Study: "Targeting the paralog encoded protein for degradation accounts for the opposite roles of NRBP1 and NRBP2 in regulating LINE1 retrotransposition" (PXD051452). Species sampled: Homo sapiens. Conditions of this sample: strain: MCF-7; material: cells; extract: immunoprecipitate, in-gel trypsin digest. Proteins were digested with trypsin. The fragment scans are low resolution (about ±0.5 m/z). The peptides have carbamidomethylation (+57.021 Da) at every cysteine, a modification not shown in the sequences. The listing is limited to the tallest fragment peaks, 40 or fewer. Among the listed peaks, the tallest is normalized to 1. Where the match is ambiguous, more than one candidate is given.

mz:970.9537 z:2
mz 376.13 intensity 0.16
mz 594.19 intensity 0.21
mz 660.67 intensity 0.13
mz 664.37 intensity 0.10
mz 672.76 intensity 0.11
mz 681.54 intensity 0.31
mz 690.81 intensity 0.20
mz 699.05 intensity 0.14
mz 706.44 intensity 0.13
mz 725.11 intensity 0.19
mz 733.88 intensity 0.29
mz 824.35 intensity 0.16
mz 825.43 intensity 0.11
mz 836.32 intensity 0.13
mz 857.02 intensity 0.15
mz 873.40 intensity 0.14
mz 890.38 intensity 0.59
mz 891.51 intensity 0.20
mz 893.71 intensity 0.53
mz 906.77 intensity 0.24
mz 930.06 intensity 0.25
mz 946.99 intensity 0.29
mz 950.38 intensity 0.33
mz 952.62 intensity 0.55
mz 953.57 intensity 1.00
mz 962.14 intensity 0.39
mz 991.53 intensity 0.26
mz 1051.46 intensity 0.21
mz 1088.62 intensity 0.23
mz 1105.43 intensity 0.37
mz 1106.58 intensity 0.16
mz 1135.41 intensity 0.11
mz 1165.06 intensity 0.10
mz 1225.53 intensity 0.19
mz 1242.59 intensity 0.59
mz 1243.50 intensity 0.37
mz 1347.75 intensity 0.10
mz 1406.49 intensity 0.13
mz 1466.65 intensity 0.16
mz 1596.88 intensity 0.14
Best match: [Delta:H(2)C(2)]-EGYVSHHNTPAQSFANR
Match confidence: very likely
Other possibilities: none in contention
Modified residues: an acetaldehyde adduct on the N-terminus | Monoisotopic mass: 1939.8925 Da | Precursor error: +0.2 ppm | Intensity explained: 57% | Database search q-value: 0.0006 | Source protein: Protein FAM83B (FAM83B, Q5T0W9) | Species: Homo sapiens | Neutral mass: 1939.893 Da
Peak labels:
mz 376.13 intensity 0.16 b3
mz 594.19 intensity 0.21 y5
mz 660.67 intensity 0.13 unknown
mz 664.37 intensity 0.10 unknown
mz 672.76 intensity 0.11 unknown
mz 681.54 intensity 0.31 y12-H2O++
mz 690.81 intensity 0.20 y12++
mz 699.05 intensity 0.14 unknown
mz 706.44 intensity 0.13 unknown
mz 725.11 intensity 0.19 unknown
mz 733.88 intensity 0.29 y13++
mz 824.35 intensity 0.16 unknown
mz 825.43 intensity 0.11 unknown
mz 836.32 intensity 0.13 b7
mz 857.02 intensity 0.15 unknown
mz 873.40 intensity 0.14 y8-NH3
mz 890.38 intensity 0.59 y8
mz 891.51 intensity 0.20 y8 iso1
mz 893.71 intensity 0.53 y16++
mz 906.77 intensity 0.24 unknown
mz 930.06 intensity 0.25 unknown
mz 946.99 intensity 0.29 unknown
mz 950.38 intensity 0.33 b8
mz 952.62 intensity 0.55 unknown
mz 953.57 intensity 1.00 unknown
mz 962.14 intensity 0.39 precursor-H2O++
mz 991.53 intensity 0.26 y9
mz 1051.46 intensity 0.21 b9
mz 1088.62 intensity 0.23 unknown
mz 1105.43 intensity 0.37 y10
mz 1106.58 intensity 0.16 y10 iso1
mz 1135.41 intensity 0.11 unknown
mz 1165.06 intensity 0.10 unknown
mz 1225.53 intensity 0.19 y11-NH3
mz 1242.59 intensity 0.59 y11
mz 1243.50 intensity 0.37 y11 iso1
mz 1347.75 intensity 0.10 unknown
mz 1406.49 intensity 0.13 unknown
mz 1466.65 intensity 0.16 y13
mz 1596.88 intensity 0.14 unknown